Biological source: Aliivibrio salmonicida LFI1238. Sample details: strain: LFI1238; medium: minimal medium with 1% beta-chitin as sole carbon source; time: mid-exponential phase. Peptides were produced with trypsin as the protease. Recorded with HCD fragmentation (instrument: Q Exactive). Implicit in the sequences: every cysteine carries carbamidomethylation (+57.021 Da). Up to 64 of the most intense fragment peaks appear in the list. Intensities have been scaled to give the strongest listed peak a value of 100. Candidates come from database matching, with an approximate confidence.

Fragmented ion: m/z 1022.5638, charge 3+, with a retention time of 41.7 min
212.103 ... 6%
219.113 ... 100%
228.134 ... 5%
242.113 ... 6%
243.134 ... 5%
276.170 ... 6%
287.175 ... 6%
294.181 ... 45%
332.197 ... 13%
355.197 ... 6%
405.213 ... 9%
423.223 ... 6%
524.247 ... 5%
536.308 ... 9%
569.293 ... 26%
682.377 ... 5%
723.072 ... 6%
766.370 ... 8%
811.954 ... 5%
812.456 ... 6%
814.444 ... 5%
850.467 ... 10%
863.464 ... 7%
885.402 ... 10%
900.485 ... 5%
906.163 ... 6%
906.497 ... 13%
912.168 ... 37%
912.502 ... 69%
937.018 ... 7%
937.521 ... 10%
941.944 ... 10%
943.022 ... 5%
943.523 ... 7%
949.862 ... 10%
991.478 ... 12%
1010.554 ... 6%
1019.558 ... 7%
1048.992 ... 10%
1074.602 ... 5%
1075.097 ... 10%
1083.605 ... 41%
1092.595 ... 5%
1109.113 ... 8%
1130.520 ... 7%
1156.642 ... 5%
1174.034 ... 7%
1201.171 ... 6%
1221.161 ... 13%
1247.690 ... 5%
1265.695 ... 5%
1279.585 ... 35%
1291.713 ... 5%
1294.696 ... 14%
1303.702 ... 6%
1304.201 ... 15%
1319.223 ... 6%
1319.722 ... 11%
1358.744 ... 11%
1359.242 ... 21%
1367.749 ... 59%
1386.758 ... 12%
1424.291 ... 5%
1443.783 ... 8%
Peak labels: y2 +FK = 294.18, y3 +E = 423.22, y4 +L = 536.31, y7 +GKE = 850.47, y9 +LE = 1092.60, y12 +TLH = 1443.78, y18 2+ = 1083.61, y23 2+ = 1319.22, y24 2+ +P = 1367.75, y24 3+ = 912.17, y25 2+ +L = 1424.29, y25 3+ = 949.86, b2 +AF = 219.11, b3 +L = 332.20, b9 = 900.49, b15 2+ = 811.95, b22 2+ = 1201.17, b23 2+ +E = 1265.70, b25 2+ +LE = 1386.76, y2-H2O = 276.17, y3-H2O = 405.21, y18-NH3 2+ = 1075.10, y24-H2O 2+ = 1358.74, y24-NH3 2+ = 1359.24, int. PGS = 242.11, int. LE = 243.13, int. LPGS = 355.20, int. PGSLVD = 569.29, b15 2+ isotope = 812.46, y24 3+ isotope = 912.50, y23 2+ isotope = 1319.72
Call: AFLPGSLVDVRPVRDTLHLEGKELEFK (90%)
Formula: C140H225N37O40 | Calculated mass: 3064.6710 Da | Matched intensity: 67% | Backbone bonds with an ion: 11 of 26 | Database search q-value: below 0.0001 | Protein match: 30S ribosomal protein S1 (rpsA, B6EIY0) | Taxon: Aliivibrio salmonicida | Order not fixed by the main ion series: A1-F2, G5-D9, V10-D15, T16-H18, L19-E20, G21-K22, F26-K27